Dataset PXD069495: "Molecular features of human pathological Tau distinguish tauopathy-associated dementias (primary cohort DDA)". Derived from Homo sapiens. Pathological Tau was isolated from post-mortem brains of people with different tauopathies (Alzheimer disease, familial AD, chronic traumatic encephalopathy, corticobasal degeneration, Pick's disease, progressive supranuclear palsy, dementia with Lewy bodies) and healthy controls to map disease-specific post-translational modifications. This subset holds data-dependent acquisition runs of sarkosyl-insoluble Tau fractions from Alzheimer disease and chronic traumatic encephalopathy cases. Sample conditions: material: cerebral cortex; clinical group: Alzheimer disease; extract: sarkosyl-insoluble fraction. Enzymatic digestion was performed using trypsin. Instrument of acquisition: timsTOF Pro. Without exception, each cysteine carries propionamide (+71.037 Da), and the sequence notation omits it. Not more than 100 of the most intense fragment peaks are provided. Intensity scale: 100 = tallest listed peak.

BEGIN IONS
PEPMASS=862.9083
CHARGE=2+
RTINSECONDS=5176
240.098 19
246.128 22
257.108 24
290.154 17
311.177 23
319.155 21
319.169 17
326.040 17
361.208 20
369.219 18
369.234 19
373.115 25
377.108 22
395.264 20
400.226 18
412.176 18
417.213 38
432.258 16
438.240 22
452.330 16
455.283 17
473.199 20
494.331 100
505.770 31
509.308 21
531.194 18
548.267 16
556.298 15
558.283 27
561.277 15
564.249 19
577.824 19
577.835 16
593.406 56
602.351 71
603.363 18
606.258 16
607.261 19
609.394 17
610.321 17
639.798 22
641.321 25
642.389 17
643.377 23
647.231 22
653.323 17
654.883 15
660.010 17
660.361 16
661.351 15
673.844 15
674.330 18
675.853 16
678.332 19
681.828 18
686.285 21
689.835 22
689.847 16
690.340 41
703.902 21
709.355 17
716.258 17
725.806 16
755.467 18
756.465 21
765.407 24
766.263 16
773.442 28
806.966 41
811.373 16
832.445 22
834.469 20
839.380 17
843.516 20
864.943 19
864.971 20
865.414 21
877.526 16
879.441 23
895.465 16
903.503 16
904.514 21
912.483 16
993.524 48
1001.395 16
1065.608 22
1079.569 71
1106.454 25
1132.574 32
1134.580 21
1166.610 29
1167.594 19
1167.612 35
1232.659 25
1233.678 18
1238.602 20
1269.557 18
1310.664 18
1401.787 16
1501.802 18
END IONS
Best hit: [Gln->pyro-Glu]-QCSWSSLNYGIDLGK (fairly confident)
Formula: C76H113N19O25S
Calculated mass: 1723.7876 Da
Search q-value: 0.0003
Source protein: Collagen triple helix repeat-containing protein 1 (CTHRC1, Q96CG8)
Species: Homo sapiens
Precursor neutral mass: 1723.802 Da
Stretches of unproven order: Q1-S3, S6-L7, G10-K15
Peaks accounted for:
| m/z | ion |
|---|---|
| 1079.569 | y10 |
| 602.351 | y6 |
| 1167.612 | y11 isotope |
| 1166.610 | y11 |
| 373.115 | b3 |
| 765.407 | y7 |
| 879.441 | y8 |